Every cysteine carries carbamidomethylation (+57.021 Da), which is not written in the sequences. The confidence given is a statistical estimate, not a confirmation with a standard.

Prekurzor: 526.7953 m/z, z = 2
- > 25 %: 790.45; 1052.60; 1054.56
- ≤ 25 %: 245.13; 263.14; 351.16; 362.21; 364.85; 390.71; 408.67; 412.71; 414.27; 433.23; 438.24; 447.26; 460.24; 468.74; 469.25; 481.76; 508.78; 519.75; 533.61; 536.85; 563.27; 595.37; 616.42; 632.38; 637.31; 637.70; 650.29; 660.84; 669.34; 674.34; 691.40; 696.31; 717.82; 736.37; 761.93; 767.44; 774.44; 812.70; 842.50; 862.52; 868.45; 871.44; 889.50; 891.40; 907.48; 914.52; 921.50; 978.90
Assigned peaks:
245.13 b2-H2O
263.14 b2
362.21 b3
468.74 y8-NH3^2
674.34 y6-NH3
790.45 y7
Sequences that fit: {"VYVVAM(ox)NIK": "30%", "YVVCK(hib)GLK": "25%", "none of these": "45%"}
More than one peptide fits the precursor and some of the fragments.
Neutral mass: 1051.576 Da

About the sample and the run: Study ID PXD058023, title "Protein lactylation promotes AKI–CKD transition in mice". The sample was taken from Mus musculus. Recorded for this sample: material: kidney. Protein digestion was performed with trypsin. MS/MS acquired on timsTOF Pro. Where isotope peaks gave a fragment's charge, it was converted to its singly charged m/z.